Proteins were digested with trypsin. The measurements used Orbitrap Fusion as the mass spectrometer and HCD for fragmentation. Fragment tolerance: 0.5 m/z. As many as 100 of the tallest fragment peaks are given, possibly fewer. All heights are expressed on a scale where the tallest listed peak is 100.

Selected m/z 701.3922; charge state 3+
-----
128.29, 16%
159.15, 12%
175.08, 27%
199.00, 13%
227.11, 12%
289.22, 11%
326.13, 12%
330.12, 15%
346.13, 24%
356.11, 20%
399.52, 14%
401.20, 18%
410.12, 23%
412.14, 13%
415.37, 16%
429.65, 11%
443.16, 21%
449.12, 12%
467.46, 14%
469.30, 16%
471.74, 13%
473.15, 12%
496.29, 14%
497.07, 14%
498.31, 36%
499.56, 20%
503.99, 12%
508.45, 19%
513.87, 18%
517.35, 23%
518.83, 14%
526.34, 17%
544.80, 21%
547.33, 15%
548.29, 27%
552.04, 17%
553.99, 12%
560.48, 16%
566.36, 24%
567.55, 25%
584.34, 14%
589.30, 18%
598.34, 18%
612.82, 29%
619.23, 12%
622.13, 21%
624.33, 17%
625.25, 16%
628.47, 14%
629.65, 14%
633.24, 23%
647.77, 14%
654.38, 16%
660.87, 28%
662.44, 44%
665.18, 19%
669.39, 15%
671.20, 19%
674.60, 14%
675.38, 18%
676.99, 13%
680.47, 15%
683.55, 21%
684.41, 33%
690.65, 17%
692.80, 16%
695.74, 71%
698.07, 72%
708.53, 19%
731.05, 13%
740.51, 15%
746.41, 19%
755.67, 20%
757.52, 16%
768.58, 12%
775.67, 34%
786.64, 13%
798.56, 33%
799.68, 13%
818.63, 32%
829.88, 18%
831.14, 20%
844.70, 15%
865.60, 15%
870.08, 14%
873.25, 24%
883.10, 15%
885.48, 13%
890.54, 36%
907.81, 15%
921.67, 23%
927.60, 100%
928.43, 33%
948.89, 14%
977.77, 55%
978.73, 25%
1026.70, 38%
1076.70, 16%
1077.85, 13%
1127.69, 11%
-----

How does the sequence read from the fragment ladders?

Precursor at m/z 701.3922 and 3+, hence neutral mass 2101.155 Da.

Reading the y ions from the C-terminus, with water plus a proton (19.018) as the start:
y1 175.08: +156.06 = R
y3 401.20: +226.12 = a gap (could be E + P, or L/I + L/I, in either order)
y4 548.29: +147.09 = F
y5 662.44: +114.15 = N
y6 775.67: +113.23 = L/I
y7 890.54: +114.87 = D
y8 977.77: +87.23 = S
y9 1076.70: +98.93 = V
The last y ion falls 1025.46 short of MH+, which corresponds to residues not identified by this step

b ladder from the N-terminus, baseline proton = 1.007:
b? 669.39: +668.38 = residues not identified by this step
b? 798.56: +129.17 = E
b? 927.60: +129.04 = E
b? 1026.70: +99.10 = V

Combined: [668.38]EEVVSDLNF[226.12]R. These steps give only the mass of each gap. Mass does not tell L from I, so L stands for either.

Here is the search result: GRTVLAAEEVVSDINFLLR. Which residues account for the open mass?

Gap 668.38 -> GRTVLAA (668.397)
Gap 226.12 -> LL (226.168)
The whole peptide comes to 2101.153 Da, against 2101.155 measured.

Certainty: 99%
Matched peaks: y1 +R (175.08), y3 +LL (401.20), y4 +F (548.29), y5 +N (662.44), y6 +I (775.67), y7 +D (890.54), y8 +S (977.77), y9 +V (1076.70), b7 (669.39), b8 +E (798.56), b9 +E (927.60), b10 +V (1026.70), b10^2+ (513.87), prec-H2O^3+ (695.74), b8 iso1 (799.68), b9 iso1 (928.43), y8 iso1 (978.73), y9 iso1 (1077.85)